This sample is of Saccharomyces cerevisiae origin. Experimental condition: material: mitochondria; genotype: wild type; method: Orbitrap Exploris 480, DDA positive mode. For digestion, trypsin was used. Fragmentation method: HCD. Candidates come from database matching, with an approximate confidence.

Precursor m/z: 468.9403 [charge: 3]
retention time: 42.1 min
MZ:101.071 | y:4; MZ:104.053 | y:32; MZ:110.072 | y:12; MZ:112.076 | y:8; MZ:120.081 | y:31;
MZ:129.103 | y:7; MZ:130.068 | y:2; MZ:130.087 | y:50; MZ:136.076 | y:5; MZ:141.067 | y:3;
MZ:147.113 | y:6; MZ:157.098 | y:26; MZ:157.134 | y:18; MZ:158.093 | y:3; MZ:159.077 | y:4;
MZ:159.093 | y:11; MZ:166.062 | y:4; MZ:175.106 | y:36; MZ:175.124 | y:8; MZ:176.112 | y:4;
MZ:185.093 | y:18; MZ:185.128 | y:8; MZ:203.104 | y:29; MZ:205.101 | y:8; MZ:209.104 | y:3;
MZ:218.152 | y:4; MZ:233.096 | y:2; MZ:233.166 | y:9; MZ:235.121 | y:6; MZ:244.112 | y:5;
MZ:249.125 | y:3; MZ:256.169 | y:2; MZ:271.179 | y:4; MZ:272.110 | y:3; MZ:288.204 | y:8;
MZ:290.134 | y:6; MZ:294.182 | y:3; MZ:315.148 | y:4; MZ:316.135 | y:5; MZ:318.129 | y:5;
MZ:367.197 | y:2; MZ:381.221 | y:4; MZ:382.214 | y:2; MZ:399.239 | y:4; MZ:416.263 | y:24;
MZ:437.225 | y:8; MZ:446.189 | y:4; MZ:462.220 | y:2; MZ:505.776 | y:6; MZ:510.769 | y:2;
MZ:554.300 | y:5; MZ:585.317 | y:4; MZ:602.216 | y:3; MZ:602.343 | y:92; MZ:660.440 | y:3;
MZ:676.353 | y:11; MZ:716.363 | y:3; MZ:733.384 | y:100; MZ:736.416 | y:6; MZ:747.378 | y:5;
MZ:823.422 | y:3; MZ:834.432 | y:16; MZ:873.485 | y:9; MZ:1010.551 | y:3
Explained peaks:
130.09  y1-NH3
120.08  immonium F
157.13  a2
110.07  immonium H
873.49  y7
185.13  b2
129.10  y1-H2O
505.78  y8^2
147.11  y1
736.42  y6
554.30  y9^2
1010.55  y8
294.18  y2
Putative IDs:
1. AILPHHLEISFK [99%]
Modifications: none
Chemical formula: C67H105N17O16
Monoisotopic mass: 1403.7925 Da
Precursor error: +4.7 ppm
Source protein: Small ribosomal subunit protein uS4m (NAM9, P27929)
Peptide ends: one end was not made by the enzyme
Residues the ladder does not order: A1-I2, L7-S10